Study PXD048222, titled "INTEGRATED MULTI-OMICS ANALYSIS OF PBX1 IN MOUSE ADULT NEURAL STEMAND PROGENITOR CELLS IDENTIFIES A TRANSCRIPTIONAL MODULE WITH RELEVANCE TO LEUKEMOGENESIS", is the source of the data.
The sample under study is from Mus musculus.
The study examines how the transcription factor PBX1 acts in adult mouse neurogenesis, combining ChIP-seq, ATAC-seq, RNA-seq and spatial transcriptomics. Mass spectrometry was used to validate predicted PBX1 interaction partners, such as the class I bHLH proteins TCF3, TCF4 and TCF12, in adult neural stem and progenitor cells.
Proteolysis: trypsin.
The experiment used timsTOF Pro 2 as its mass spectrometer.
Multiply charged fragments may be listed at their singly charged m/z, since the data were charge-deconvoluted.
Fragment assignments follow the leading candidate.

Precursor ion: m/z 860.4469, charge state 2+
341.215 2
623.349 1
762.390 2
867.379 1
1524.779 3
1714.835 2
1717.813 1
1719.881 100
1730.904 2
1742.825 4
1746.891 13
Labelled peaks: 341.215: y3 | 623.349: y6 | 1719.881: precursor
Sequence: YLSWYQQKPGQPPK
ID confidence: toss-up, 60%
Could also be: something unlisted, toss-up, 40%
Measured neutral mass: 1718.879 Da